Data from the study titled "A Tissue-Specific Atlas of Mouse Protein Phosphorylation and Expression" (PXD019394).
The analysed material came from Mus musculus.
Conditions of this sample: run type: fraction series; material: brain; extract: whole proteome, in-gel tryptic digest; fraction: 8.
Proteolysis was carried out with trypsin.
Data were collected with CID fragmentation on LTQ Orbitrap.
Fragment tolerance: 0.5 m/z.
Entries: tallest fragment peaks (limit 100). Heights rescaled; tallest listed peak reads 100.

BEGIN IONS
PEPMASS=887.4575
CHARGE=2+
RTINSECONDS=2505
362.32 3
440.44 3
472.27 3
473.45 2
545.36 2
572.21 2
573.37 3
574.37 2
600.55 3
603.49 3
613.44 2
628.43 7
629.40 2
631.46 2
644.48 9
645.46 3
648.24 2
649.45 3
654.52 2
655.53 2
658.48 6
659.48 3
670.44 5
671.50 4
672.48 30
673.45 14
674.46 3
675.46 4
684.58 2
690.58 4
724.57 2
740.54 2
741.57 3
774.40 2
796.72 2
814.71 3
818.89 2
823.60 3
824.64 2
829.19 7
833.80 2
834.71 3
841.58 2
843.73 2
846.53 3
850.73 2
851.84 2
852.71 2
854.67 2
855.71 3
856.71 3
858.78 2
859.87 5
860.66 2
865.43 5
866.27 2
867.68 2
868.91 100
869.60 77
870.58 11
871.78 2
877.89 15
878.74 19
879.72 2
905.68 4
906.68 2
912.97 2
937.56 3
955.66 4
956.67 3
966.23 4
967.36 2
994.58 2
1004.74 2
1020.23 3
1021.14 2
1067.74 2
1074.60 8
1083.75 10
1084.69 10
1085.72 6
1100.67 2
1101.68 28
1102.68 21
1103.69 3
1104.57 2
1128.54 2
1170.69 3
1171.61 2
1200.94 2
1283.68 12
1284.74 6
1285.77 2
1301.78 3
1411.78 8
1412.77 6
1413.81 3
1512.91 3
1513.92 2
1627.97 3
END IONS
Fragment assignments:
ion	m/z
y_3 +TNK	362.32
y_5 +LQ	603.49
y_6 +S	690.58
y_8 +SQ	905.68
y_10 +PV	1101.68
y_12 +TV	1301.78
b_4	573.37
b_5 +V	672.48
b_7 +PV	868.91
b_8 +S	955.66
b_9 +Q	1083.75
b_10 +S	1170.69
b_11 +L	1283.68
b_12 +Q	1411.78
b_13 +T	1512.91
y_10-NH3	1084.69
b_5-H2O	654.52
b_5-NH3	655.53
b_8-H2O	937.56
a_5	644.48
a_6	741.57
prec-H2O++	877.89
b_5 isotope	673.45
y_8 isotope	906.68
b_8 isotope	956.67
y_10-NH3 isotope	1085.72
y_10 isotope	1102.68
b_10 isotope	1171.61
b_13 isotope	1513.92
Best match: RWETVPVSQSLQTNK selected as M+1
Estimated confidence: tentative
Not ruled out: RWETVPVSQ(+0.98)SLQTNK (doubtful)